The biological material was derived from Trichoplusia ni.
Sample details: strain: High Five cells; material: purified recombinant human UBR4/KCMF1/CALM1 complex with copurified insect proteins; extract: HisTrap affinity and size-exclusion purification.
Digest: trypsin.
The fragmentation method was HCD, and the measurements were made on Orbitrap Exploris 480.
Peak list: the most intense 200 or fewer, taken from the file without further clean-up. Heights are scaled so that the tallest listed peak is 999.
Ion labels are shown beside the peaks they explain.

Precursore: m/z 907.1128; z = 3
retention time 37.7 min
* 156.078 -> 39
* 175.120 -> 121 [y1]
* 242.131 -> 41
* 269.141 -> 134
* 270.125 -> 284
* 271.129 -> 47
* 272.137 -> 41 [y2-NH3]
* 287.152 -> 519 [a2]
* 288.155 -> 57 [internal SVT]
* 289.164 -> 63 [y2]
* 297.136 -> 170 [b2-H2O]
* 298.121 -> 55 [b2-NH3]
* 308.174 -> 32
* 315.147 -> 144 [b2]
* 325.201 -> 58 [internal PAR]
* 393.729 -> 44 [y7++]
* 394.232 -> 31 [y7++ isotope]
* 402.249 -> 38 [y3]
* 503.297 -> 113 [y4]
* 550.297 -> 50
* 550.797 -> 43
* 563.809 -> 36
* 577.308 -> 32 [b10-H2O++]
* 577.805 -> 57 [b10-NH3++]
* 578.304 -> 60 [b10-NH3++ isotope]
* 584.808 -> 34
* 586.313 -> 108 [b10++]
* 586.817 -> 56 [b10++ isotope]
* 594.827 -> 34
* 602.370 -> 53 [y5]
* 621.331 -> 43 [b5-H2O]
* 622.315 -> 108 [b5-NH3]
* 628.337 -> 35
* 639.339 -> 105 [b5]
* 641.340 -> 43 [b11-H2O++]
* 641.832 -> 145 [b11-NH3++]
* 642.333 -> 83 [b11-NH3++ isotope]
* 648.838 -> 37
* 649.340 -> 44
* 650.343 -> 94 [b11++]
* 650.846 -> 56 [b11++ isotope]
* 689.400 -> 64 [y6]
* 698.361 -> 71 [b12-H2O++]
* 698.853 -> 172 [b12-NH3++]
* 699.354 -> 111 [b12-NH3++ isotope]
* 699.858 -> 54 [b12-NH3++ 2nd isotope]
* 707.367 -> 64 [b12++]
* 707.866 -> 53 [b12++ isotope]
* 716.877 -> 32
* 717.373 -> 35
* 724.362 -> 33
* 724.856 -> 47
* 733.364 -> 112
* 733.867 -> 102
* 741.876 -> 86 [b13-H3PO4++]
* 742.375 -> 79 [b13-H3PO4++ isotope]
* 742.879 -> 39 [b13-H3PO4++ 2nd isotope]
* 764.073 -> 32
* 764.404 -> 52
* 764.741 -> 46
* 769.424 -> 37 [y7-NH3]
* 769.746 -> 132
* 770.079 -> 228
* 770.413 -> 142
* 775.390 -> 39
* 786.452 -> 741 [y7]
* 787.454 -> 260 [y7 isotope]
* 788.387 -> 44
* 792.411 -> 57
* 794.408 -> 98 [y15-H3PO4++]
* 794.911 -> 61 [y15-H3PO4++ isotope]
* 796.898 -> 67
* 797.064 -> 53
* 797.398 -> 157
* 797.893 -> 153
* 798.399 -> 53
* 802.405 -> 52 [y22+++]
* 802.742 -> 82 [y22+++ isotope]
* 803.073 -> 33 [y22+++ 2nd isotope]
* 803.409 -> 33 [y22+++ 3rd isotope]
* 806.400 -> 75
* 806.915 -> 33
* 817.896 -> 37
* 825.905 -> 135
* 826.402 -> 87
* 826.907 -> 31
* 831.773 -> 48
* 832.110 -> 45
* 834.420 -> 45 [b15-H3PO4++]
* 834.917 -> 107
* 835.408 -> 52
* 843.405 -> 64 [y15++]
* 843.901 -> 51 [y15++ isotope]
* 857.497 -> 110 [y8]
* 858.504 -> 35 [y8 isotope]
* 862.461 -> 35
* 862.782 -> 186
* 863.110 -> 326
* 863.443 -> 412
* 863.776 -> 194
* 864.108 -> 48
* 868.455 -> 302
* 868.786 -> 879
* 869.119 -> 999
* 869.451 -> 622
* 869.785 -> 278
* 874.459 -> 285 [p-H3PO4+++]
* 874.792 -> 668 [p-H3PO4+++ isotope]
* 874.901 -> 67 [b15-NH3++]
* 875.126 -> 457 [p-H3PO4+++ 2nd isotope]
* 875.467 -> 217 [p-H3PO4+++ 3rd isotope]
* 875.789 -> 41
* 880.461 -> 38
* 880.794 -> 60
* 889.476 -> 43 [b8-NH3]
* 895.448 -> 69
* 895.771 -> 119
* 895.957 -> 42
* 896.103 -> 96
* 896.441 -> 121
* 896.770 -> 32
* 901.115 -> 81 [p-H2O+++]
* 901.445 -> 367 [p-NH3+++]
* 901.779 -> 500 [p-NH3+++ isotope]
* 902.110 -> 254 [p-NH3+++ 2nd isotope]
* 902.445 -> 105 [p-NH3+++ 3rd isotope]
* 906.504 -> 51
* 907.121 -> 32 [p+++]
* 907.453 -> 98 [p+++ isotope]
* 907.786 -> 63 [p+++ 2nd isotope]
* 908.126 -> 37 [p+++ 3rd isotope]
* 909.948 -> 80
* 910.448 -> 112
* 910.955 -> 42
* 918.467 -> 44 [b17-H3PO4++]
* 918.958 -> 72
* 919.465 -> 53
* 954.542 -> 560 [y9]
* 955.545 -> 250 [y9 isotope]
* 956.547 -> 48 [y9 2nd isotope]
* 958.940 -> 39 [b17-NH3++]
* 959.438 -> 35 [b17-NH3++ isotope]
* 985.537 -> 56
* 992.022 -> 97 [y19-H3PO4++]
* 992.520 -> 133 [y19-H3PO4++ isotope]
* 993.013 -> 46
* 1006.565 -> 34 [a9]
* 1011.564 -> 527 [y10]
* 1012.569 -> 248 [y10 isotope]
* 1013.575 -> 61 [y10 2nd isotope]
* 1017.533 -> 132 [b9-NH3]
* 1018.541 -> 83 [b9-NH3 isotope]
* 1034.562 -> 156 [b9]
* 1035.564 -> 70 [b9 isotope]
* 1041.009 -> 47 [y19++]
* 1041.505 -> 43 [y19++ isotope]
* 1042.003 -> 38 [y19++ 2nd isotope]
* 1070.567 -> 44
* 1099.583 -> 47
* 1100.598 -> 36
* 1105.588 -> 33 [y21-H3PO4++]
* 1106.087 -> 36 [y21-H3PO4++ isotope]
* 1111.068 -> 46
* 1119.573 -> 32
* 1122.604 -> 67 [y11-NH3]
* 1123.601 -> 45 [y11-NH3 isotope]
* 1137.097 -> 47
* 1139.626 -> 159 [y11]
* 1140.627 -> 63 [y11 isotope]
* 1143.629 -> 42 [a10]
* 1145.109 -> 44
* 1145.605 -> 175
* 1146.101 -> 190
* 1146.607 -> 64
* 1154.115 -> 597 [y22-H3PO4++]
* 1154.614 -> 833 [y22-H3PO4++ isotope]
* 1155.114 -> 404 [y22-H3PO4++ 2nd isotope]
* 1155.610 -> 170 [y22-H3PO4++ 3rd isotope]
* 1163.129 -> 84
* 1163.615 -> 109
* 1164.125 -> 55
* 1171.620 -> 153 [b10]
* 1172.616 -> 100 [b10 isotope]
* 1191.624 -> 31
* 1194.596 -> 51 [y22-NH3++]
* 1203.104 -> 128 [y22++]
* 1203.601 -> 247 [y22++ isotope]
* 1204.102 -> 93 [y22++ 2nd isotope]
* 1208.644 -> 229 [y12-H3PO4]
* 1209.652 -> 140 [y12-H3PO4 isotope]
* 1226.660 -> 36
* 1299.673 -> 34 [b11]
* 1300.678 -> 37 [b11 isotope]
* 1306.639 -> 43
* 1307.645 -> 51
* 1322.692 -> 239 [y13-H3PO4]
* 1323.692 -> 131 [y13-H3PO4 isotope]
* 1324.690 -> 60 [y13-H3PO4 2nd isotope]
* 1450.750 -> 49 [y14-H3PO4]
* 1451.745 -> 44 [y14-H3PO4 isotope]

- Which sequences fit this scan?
  QWPARPGLQHQNS(+79.97)QGPAPSVTLNR
How sure: 99%
Competing matches: none in contention